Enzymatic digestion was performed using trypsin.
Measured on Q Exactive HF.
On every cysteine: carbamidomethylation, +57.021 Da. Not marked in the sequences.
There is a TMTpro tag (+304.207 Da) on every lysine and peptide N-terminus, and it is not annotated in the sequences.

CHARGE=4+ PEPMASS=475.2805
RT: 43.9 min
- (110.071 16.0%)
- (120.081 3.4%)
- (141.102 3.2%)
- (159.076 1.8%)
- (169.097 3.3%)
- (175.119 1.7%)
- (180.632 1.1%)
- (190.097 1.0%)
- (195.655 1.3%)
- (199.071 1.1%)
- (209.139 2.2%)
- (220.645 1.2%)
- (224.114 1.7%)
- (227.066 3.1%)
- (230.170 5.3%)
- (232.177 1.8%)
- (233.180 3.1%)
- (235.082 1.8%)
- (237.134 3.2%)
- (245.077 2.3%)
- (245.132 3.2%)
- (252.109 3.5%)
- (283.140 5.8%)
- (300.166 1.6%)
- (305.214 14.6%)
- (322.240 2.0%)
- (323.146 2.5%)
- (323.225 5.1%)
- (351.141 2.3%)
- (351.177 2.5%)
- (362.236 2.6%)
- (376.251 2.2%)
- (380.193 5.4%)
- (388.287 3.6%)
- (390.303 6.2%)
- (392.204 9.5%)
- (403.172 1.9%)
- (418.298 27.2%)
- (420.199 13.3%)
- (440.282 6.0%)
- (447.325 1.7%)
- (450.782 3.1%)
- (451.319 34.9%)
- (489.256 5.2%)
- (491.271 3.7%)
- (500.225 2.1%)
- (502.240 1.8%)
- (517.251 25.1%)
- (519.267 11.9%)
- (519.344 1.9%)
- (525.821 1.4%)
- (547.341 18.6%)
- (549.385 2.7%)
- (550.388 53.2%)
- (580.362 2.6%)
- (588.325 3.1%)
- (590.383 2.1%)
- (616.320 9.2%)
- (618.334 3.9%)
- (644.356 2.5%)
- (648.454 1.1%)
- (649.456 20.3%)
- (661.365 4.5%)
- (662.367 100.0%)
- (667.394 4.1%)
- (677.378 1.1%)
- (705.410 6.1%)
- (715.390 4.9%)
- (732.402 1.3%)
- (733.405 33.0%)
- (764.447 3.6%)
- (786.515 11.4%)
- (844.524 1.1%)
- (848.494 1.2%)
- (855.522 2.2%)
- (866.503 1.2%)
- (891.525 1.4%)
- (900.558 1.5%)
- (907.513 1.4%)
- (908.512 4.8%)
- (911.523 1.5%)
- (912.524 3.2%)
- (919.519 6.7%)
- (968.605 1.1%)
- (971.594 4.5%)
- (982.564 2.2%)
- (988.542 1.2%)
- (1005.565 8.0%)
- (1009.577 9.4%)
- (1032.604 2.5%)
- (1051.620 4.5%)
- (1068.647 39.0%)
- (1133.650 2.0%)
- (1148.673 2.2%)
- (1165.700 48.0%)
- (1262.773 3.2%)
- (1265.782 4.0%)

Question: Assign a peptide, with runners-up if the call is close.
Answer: LEDAPPANHVVK
Match confidence: confident

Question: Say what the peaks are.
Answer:
ion	m/z
y1 +K	451.319
y2 +V	550.388
y3 +V	649.456
y4 +H	786.515
y5 +N	900.558
y5++	450.782
y6 +A	971.594
y7 +P	1068.647
y8 +P	1165.700
b1 +L	418.298
b2 +E	547.341
b3 +D	662.367
b4 +A	733.405
y7-NH3	1051.620
y8-NH3	1148.673
b3-H2O	644.356
b4-H2O	715.390
b9-H2O++	616.320
a1	390.303
a2	519.344
a4	705.410
int AP-CO	141.102
int AP	169.097
int HV-CO	209.139
int NH-CO	224.114
int ED-H2O	227.066
int HV	237.134
int ED	245.077
int NH	252.109
int PAN	283.140
int ANH	323.146
int NHV	351.177
int PPAN	380.193
int PANH	420.199
int PPANH	517.251
int PANHV	519.267
int PANHVV	618.334
immonium H	110.071
tag ion	305.214

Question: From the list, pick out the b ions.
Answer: b1, b2, b3 and b4.